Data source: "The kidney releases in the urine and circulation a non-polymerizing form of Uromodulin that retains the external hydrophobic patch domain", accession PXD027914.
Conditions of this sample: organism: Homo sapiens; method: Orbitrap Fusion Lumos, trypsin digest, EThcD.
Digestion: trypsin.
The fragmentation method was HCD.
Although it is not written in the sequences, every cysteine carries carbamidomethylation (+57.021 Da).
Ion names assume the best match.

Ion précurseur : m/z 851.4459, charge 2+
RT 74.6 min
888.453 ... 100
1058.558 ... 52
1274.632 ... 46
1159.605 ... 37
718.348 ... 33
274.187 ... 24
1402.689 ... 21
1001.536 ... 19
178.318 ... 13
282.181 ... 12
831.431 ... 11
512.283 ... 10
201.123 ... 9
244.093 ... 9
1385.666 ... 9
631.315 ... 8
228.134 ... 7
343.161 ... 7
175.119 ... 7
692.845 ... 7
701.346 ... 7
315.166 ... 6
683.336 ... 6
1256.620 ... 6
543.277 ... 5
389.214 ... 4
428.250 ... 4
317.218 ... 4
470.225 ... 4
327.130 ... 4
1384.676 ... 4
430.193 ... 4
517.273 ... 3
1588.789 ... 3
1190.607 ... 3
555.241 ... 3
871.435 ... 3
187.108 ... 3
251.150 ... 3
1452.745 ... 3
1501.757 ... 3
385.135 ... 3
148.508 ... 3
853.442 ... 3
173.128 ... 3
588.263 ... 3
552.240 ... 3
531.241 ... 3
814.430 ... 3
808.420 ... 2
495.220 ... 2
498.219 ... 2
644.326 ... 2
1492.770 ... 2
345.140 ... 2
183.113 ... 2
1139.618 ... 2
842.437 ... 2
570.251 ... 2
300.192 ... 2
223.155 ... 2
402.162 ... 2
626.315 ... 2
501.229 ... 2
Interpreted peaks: 175.119 (y(1)) | 274.187 (y(2)) | 389.214 (y(3)) | 517.273 (y(4)) | 631.315 (y(5)) | 718.348 (y(6)) | 831.431 (y(7)) | 888.453 (y(8)) | 1001.536 (y(9)) | 1058.558 (y(10)) | 1159.605 (y(11)) | 1274.632 (y(12)) | 1402.689 (y(13)) | 1501.757 (y(14)) | 1588.789 (y(15)) | 201.123 (b(2)) | 300.192 (b(3)) | 428.250 (b(4)) | 543.277 (b(5)) | 644.326 (b(6)) | 701.346 (b(7)) | 814.430 (b(8)) | 1256.620 (y(12)-H2O) | 1384.676 (y(13)-H2O) | 1385.666 (y(13)-NH3) | 692.845 (y(13)-H2O^2) | 183.113 (b(2)-H2O) | 282.181 (b(3)-H2O) | 626.315 (b(6)-H2O) | 683.336 (b(7)-H2O) | 853.442 (b(9)-H2O) | 173.128 (a(2)) | 842.437 (precursor-H2O^2) | 187.108 (int(SV)) | 228.134 (int(VQ)) | 244.093 (int(QD)) | 315.166 (int(SVQ)) | 327.130 (int(QDT-H2O)) | 343.161 (int(VQD)) | 345.140 (int(QDT)) | 402.162 (int(QDTG)) | 430.193 (int(SVQD))
Peptide: ISVQDTGIGLSNQDVR - 0.99
Modified residues: none; Error: +4.7 ppm; Backbone bonds with an ion: 15 of 15; Order not shown by the fragments: none